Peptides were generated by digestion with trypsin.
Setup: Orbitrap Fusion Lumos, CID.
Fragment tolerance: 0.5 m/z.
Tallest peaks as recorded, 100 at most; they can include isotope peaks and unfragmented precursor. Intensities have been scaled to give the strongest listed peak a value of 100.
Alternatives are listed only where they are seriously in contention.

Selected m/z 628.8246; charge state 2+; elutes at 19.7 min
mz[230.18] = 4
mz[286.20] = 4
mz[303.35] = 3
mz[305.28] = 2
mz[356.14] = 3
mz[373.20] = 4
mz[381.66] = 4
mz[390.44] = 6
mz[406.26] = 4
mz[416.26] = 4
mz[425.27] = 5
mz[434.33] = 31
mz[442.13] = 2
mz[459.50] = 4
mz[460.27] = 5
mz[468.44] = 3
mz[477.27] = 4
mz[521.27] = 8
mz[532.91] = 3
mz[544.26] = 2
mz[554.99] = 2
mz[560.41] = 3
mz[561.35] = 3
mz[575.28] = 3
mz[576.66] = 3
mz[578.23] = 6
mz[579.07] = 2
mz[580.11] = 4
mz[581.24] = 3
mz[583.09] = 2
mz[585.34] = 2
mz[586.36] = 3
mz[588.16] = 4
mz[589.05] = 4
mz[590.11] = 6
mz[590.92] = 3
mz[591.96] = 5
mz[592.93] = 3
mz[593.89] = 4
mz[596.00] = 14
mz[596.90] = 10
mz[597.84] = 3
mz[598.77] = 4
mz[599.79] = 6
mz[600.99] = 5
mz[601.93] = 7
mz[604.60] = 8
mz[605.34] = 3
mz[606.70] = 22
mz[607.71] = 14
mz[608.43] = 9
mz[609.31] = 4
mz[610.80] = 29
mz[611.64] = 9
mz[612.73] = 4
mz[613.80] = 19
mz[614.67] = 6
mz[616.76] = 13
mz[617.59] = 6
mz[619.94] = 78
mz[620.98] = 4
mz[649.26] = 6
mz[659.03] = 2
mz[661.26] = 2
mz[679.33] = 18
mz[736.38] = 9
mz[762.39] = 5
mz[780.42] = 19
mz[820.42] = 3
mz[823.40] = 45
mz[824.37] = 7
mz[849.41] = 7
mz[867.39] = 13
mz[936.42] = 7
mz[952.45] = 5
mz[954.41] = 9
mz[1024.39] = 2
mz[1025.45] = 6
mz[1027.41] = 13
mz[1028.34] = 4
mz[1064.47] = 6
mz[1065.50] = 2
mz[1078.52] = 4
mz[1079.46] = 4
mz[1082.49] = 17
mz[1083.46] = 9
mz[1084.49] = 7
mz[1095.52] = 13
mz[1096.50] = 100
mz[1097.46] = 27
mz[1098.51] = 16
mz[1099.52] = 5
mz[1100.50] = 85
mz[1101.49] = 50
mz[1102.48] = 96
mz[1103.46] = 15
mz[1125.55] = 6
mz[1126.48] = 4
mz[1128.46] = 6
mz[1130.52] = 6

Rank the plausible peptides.
(tmtpro)-ESSATSSQR
Confidence: 0.99

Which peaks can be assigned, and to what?
286.20 → y_2-NH3
373.20 → y_3-NH3
406.26 → a_1
434.33 → b_1
460.27 → y_4-NH3
477.27 → y_4
521.27 → b_2
578.23 → y_5
579.07 → y_5 isotope
608.43 → b_3
609.31 → b_3 isotope
619.94 → prec-H2O++
649.26 → y_6
661.26 → b_4-H2O
679.33 → b_4
736.38 → y_7
762.39 → b_5-H2O
780.42 → b_5
823.40 → y_8
824.37 → y_8 isotope
849.41 → b_6-H2O
867.39 → b_6
936.42 → b_7-H2O
954.41 → b_7
1064.47 → b_8-H2O
1082.49 → b_8
1083.46 → b_8 isotope